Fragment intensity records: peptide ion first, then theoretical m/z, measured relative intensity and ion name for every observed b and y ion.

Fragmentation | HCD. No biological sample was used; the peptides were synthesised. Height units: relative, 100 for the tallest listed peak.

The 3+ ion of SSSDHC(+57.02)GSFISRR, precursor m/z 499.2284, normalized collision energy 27
661.307   100 = y11++
617.791   54 = y10++
560.277   46 = y9++
491.748   28 = y8++
704.823   19 = y12++
175.071   18 = b2
411.733   7 = y7++
175.119   5 = y1
418.252   4 = y3
514.189   4 = b5
377.130   2 = b4

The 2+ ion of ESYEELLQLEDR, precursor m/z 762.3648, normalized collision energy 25
773.415   100 = y6
660.331   85 = y5
886.499   63 = y7
1015.542   60 = y8
532.273   57 = y4
1144.584   38 = y9
419.188   35 = y3
290.146   20 = y2
751.314   20 = b6
509.188   14 = b4
1307.648   13 = y10
638.230   12 = b5
654.328   11 = y10++
864.399   11 = b7
175.119   9 = y1
217.082   8 = b2
380.145   8 = b3
992.457   7 = b8
1105.541   6 = b9
572.796   1 = y9++

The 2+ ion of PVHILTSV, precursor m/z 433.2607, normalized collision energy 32
334.187   100 = b3
447.271   100 = b4
205.118   87 = y2
118.086   70 = y1
560.355   36 = b5
661.403   14 = b6
748.435   9 = b7
197.128   8 = b2
280.681   7 = b5++
331.205   7 = b6++
306.166   5 = y3

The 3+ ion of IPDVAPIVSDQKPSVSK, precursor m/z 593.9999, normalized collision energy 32
642.862   100 = y12++
975.511   49 = y9
678.380   46 = y13++
517.298   44 = y5
1284.716   32 = y12
1074.579   29 = y10
785.428   25 = y15++
727.914   24 = y14++
593.329   22 = b6
211.144   19 = b2
234.145   16 = y2
537.793   16 = y10++
833.954   15 = y16++
773.452   14 = y7
594.335   13 = y11++
888.479   12 = y8
496.277   11 = b5
645.393   11 = y6
706.413   11 = b7
488.259   10 = y9++
147.113   8 = y1
326.171   7 = b3
1187.663   6 = y11
425.239   5 = b4
1355.753   4 = y13
387.229   3 = y7++
444.743   2 = y8++
333.213   1 = y3
420.245   1 = y4
805.482   1 = b8

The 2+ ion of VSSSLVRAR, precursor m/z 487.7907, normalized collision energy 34
175.119   100 = y1
438.257   53 = y8++
187.108   29 = b2
394.741   26 = y7++
875.506   18 = y8
729.425   14 = b7
246.156   12 = y2
788.474   11 = y7
474.256   9 = b5
501.326   8 = y4
701.442   8 = y6
351.224   7 = y6++
800.462   7 = b8
307.708   6 = y5++
402.257   6 = y3

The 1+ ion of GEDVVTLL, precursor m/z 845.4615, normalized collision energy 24
714.367   100 = b7
500.235   74 = b5
601.283   60 = b6
401.167   44 = b4
445.302   14 = y4
302.098   12 = b3
346.234   8 = y3
245.186   6 = y2